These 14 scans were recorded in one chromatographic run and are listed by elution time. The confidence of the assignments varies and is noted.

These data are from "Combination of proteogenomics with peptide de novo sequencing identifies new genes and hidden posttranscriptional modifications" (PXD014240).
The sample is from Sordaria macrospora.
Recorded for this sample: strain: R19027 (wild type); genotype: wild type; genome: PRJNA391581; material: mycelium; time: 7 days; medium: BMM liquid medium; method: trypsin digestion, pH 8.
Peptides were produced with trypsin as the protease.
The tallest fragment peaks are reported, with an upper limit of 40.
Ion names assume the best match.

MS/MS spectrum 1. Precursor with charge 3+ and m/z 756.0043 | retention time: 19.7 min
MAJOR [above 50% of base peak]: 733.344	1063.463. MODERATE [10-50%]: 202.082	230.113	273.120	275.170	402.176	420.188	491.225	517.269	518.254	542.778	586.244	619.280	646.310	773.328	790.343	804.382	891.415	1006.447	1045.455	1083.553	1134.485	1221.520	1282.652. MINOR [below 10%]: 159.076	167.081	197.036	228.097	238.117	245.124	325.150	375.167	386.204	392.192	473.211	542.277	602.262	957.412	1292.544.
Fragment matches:
275.170 → y3
518.254 → y5
646.310 → y6
733.344 → y7
804.382 → y8
891.415 → y9
1006.447 → y10
1063.463 → y11
1134.485 → y12
1221.520 → y13
202.082 → b3
273.120 → b4
420.188 → b5
491.225 → b6
619.280 → b7
790.343 → b9
1045.455 → b12
386.204 → y4-NH3
402.176 → b5-H2O
473.211 → b6-H2O
602.262 → b7-NH3
773.328 → b9-NH3
957.412 → b11-NH3
245.124 → a4
392.192 → a5
159.076 → internal SA
230.113 → internal ASA
Best hit: SGGAFAQGNPSASAGDSASQN(+0.98)QGAK, 60% / SGGAFAQGNPSASAGDSASQNQ(+0.98)GAK, 20% / SGGAFAQGNPSASAGDSASQ(+0.98)NQGAK, 15%

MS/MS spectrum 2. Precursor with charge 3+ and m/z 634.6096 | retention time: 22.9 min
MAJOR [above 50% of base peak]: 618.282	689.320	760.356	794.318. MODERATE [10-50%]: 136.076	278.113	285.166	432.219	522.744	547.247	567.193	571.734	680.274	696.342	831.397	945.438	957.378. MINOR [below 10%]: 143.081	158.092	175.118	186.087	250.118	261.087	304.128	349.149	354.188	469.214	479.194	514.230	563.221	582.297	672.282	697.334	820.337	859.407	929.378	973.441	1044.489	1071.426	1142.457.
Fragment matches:
175.118 → y1
432.219 → y3
547.247 → y4
618.282 → y5
689.320 → y6
760.356 → y7
831.397 → y8
945.438 → y9
285.166 → b2
567.193 → b4
680.274 → b5
794.318 → b6
957.378 → b7
479.194 → b7++
1071.426 → b8
1142.457 → b9
571.734 → b9++
158.092 → y1-NH3
354.188 → b3-H3PO4
469.214 → b4-H3PO4
582.297 → b5-H3PO4
696.342 → b6-H3PO4
859.407 → b7-H3PO4
973.441 → b8-H3PO4
1044.489 → b9-H3PO4
522.744 → b9-H3PO4++
563.221 → b9-NH3++
143.081 → internal AA
186.087 → internal NA
250.118 → internal NY-CO
278.113 → internal NY
349.149 → internal YNA
136.076 → Imm-Y
Best hit: RQS(+79.97)DLNYNAAAADQER, 99%
Mass error: +0.3 ppm

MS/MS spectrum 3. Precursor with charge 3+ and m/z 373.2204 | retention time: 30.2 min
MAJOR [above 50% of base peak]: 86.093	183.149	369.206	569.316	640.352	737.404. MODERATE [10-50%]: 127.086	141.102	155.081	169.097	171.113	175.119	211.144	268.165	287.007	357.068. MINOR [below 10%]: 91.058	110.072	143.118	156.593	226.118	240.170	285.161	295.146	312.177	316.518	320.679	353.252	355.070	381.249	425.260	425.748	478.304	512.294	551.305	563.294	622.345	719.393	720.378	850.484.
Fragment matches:
175.119 → y1
312.177 → y2
156.593 → y2++
425.260 → y3
512.294 → y4
569.316 → y5
285.161 → y5++
640.352 → y6
320.679 → y6++
737.404 → y7
369.206 → y7++
850.484 → y8
425.748 → y8++
316.518 → y9+++
171.113 → b2
268.165 → b3
381.249 → b4
478.304 → b5
551.305 → y5-H2O
622.345 → y6-H2O
719.393 → y7-H2O
720.378 → y7-NH3
143.118 → a2
240.170 → a3
353.252 → a4
127.086 → internal GP-CO
141.102 → internal PA-CO
155.081 → internal GP
169.097 → internal PA
183.149 → internal PL-CO
211.144 → internal PL
226.118 → internal PAG
563.294 → internal PAGSLH
110.072 → Imm-H
Best hit: LGPLPAGSLHR, 99%
Mass error: -0.9 ppm

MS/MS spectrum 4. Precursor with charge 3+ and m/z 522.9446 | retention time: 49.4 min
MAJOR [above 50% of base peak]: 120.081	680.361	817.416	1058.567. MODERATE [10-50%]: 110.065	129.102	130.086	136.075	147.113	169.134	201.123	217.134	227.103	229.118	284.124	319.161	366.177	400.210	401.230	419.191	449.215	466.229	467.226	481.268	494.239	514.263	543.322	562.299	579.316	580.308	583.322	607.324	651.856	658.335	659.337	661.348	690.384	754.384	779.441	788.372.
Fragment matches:
147.113 → y1
583.322 → y5
779.441 → y7
401.230 → b3
201.123 → b3++
658.335 → b5
129.102 → y1-H2O
130.086 → y1-NH3
562.299 → internal PVFAF
120.081 → Imm-F
659.337 → b5 M+1
Best hit: RIMQEEPVFAFAK picked at isotope +1, 75%

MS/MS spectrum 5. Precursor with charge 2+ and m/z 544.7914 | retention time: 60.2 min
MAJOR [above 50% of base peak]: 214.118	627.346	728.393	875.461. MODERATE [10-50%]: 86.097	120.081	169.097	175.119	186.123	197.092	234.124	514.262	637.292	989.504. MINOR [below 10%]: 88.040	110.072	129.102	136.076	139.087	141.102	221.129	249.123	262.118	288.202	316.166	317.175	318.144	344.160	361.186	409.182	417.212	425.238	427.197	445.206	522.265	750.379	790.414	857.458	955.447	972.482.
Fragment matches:
175.119 → y1
288.202 → y2
514.262 → y4
627.346 → y5
728.393 → y6
875.461 → y7
989.504 → y8
214.118 → b2
361.186 → b3
249.123 → y4-NH3++
857.458 → y7-H2O
972.482 → y8-NH3
197.092 → b2-NH3
344.160 → b3-NH3
445.206 → b4-NH3
186.123 → a2
234.124 → internal NF-CO
262.118 → internal NF
86.097 → Imm-L/I
120.081 → Imm-F
Best hit: VNFTID(-18.01)EIR, 80% / VNFTIDE(-18.01)IR, 10%

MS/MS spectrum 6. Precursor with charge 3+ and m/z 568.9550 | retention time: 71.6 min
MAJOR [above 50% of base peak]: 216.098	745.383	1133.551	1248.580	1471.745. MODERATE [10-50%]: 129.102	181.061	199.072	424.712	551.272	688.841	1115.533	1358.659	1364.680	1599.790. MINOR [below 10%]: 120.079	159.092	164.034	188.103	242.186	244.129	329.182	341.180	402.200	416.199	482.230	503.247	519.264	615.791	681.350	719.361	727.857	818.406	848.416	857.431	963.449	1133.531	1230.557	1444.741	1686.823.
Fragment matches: nothing assigned
Best hit: not identified

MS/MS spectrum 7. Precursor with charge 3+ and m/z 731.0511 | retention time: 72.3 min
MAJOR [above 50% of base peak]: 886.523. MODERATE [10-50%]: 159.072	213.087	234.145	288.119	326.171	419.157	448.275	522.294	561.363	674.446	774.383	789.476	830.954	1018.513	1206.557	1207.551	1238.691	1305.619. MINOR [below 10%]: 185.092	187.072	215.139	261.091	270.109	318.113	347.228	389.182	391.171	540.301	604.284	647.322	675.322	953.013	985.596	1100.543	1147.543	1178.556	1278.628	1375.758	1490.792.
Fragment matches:
234.145 → y2
347.228 → y3
448.275 → y4
561.363 → y5
674.446 → y6
789.476 → y7
886.523 → y8
985.596 → y9
1238.691 → y12
1375.758 → y13
288.119 → b3
419.157 → b4
1206.557 → b12
1305.619 → b13
270.109 → b3-H2O
1178.556 → a12
185.092 → internal PD-CO
187.072 → internal GE
213.087 → internal PD
215.139 → internal LT
261.091 → internal EM
318.113 → internal GEM
326.171 → internal PDI
391.171 → internal HD(-18.01)GV
540.301 → internal PDILT
1207.551 → b12 M+1
Best hit: TGEMIAVNHD(-18.01)GVVPDILTLSK, 85%
Mass error: -1.8 ppm

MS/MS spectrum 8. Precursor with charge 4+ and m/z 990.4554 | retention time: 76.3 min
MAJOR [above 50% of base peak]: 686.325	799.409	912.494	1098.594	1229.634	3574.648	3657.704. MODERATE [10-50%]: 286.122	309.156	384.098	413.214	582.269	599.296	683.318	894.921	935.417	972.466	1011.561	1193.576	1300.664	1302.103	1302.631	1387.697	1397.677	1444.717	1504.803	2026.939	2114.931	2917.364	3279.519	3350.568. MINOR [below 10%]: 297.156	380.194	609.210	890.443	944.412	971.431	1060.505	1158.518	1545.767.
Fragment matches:
413.214 → y3
599.296 → y4
686.325 → y5
799.409 → y6
912.494 → y7
1011.561 → y8
1098.594 → y9
1229.634 → y10
1300.664 → y11
1387.697 → y12
1444.717 → y13
1545.767 → y14
1302.103 → y24++
2917.364 → y27
3279.519 → y31
3350.568 → y32
384.098 → b3
609.210 → b5
286.122 → b3-H3PO4
582.269 → b6-H3PO4
683.318 → b7-H3PO4
1158.518 → b23-H3PO4++
297.156 → internal PQA
Best hit: AMT(+79.97)PQATGGFSQVGQRPMASNESTGSAMSVLLSWHEK, 95%
Mass error: +1.9 ppm

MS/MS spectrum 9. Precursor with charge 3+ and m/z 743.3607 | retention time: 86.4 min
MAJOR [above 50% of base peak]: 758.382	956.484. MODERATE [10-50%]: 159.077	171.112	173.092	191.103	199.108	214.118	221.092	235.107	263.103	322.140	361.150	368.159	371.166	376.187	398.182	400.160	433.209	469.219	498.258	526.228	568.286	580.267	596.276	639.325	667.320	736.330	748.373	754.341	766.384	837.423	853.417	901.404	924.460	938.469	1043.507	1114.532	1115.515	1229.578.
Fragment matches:
191.103 → y2
758.382 → y7
956.484 → y9
1043.507 → y10
159.077 → b2
322.140 → b3
526.228 → b5
639.325 → b6
754.341 → b7
901.404 → b8
1114.532 → b10
173.092 → y2-H2O
938.469 → y9-H2O
361.150 → b4-H2O
736.330 → b7-H2O
171.112 → internal AV
199.108 → internal PT
214.118 → internal VN
221.092 → internal YG
235.107 → internal AY
263.103 → internal DF
368.159 → internal YGF
376.187 → internal FLD
398.182 → internal PYH
433.209 → internal GFLD
469.219 → internal PYHA
568.286 → internal PYHAV
667.320 → internal PTPYHA
Best hit: SAYGFLDFVNASPTPYHAVAT, 99%
Mass error: +0.8 ppm

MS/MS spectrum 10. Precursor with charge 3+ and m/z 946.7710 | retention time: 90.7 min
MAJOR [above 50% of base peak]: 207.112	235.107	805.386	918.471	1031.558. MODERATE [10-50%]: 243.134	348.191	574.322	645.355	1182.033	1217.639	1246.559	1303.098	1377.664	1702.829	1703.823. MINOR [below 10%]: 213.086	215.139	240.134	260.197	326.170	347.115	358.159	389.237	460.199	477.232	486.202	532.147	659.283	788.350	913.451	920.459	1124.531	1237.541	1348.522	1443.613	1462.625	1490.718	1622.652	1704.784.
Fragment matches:
260.197 → y2
389.237 → y3
574.322 → y5
645.355 → y6
805.386 → y7
918.471 → y8
1031.558 → y9
1217.639 → y10
1377.664 → y11
1702.829 → y14
235.107 → b2
348.191 → b3
477.232 → b4
1237.541 → y21-NH3++
1443.613 → b13-H2O
207.112 → a2
213.086 → internal PD
215.139 → internal LE-CO
243.134 → internal LE
326.170 → internal PDI
347.115 → internal C(+57.02)W
358.159 → internal LED
460.199 → internal IC(+57.02)W
486.202 → internal PDIC(+57.02)
1703.823 → y14 M+1
Best hit: SFLEDGDDEKPDIC(+57.02)WLLC(+57.02)AGQELK, 99%
Mass error: +0.8 ppm

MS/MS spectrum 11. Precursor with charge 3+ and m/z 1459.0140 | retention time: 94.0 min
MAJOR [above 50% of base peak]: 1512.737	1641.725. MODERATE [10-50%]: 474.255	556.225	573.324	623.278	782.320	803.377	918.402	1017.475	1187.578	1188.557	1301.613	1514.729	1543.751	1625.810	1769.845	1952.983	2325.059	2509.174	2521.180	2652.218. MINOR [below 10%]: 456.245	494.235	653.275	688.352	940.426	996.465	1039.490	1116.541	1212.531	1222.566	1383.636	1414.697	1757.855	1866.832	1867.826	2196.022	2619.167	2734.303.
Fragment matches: nothing assigned
Best hit: unassigned

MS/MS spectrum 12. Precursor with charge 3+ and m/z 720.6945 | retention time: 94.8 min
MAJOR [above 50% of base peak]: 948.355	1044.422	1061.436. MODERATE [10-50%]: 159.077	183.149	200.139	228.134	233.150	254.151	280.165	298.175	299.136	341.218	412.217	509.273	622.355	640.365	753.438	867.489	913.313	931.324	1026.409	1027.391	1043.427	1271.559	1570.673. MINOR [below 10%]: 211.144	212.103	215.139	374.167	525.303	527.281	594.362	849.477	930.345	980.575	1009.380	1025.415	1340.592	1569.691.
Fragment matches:
233.150 → y2
159.077 → b2
374.167 → b4
948.355 → b9
1061.436 → b10
1271.559 → b12
215.139 → y2-H2O
930.345 → b9-H2O
931.324 → b9-NH3
1043.427 → b10-H2O
1044.422 → b10-NH3
1340.592 → b13-H2O
1569.691 → b16-H2O
1570.673 → b16-NH3
183.149 → internal LP-CO
200.139 → internal LN-CO
211.144 → internal LP
228.134 → internal LN
280.165 → internal PIS-H2O
298.175 → internal PIS
341.218 → internal ILN
527.281 → internal PISAGT
Best hit: TGNTTNDEDLPISAGTILNIT, 90%
Mass error: +1.1 ppm

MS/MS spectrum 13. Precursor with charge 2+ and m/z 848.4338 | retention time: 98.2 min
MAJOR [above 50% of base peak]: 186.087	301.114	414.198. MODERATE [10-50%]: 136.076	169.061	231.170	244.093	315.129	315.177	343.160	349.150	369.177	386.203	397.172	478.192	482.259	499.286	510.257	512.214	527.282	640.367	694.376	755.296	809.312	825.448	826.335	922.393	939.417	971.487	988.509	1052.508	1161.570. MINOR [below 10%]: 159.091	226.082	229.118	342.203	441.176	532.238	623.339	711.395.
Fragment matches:
231.170 → y2
186.087 → b2
301.114 → b3
414.198 → b4
527.282 → b5
640.367 → b6
825.448 → b8
988.509 → b9
342.203 → y3-H2O
169.061 → b2-NH3
397.172 → b4-NH3
510.257 → b5-NH3
623.339 → b6-NH3
694.376 → b7-NH3
971.487 → b9-NH3
386.203 → a4
499.286 → a5
226.082 → internal NE-H2O
229.118 → internal DL
244.093 → internal NE
315.129 → internal ANE
343.160 → internal NEV
349.150 → internal ANY
441.176 → internal NYY
478.192 → internal YANE
512.214 → internal ANYY
136.076 → Imm-Y
Best hit: NADLILANYYANEVL, 99%
Mass error: +0.9 ppm

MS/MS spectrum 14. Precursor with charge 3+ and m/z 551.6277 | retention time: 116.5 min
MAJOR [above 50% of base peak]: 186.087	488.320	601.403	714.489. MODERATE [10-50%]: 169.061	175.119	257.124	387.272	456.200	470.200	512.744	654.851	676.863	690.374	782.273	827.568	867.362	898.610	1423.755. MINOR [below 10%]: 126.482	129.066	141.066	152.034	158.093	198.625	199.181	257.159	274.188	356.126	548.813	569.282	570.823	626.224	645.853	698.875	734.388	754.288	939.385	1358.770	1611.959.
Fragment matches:
175.119 → y1
274.188 → y2
387.272 → y3
488.320 → y4
601.403 → y5
714.489 → y6
827.568 → y7
898.610 → y8
698.875 → y12++
734.388 → y13++
186.087 → b2
257.124 → b3
939.385 → b9
257.159 → y2-NH3
690.374 → y12-NH3++
169.061 → b2-NH3
158.093 → a2
Best hit: GQAPDFTALILTLVR + a calcium ion in place of two protons (+37.947 Da) (site open), 90%